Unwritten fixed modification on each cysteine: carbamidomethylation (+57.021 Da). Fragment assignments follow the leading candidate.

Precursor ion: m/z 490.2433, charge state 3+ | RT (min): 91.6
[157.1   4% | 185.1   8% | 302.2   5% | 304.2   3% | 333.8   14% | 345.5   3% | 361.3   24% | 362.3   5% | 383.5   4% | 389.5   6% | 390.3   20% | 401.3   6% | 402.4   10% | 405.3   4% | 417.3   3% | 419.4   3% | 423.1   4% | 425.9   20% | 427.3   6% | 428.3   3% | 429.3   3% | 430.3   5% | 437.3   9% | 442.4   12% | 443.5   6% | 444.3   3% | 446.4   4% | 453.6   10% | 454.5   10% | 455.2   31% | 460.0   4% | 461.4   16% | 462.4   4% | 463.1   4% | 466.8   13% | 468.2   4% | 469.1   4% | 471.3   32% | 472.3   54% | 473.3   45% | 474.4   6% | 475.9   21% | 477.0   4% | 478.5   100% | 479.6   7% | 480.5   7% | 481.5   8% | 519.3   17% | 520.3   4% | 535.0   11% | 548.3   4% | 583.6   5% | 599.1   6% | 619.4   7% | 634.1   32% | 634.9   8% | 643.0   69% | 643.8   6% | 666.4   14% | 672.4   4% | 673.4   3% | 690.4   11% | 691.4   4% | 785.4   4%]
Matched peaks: y2 at 304.2; y3 at 405.3; y4 at 519.3; y5 at 666.4; y5^2 at 333.8; y6^2 at 390.3; y7^2 at 425.9; y8^2 at 461.4; y9^2 at 535.0; y11^2 at 643.0; b2 at 185.1; b4 at 401.3; b5 at 548.3; b6 at 619.4; b7 at 690.4; b8^2 at 402.4; b9^2 at 475.9; b9-H2O^2 at 466.8; y4 isotope at 520.3; b7 isotope at 691.4
Ranking:
#1 ALSEFAALM[Oxidation]NTER	high, 99%
Formula: C62H101N17O22S; Calculated mass: 1467.7028 Da; Precursor mass error: +3.6 ppm; Bond coverage: 9 of 12; Measured neutral mass: 1467.708 Da

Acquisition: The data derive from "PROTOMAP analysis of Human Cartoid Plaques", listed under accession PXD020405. Species sampled: Homo sapiens. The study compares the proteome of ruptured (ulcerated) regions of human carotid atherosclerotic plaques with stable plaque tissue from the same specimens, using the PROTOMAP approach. Experimental condition: material: carotid atherosclerotic plaque tissue; clinical group: carotid atherosclerosis; method: SDS-PAGE in-gel tryptic digest, label-free LC-MS/MS; fraction: gel band 2. Digestion was done with trypsin. Fragmentation mode: CID. MS2 resolution: low (0.5 m/z tolerance).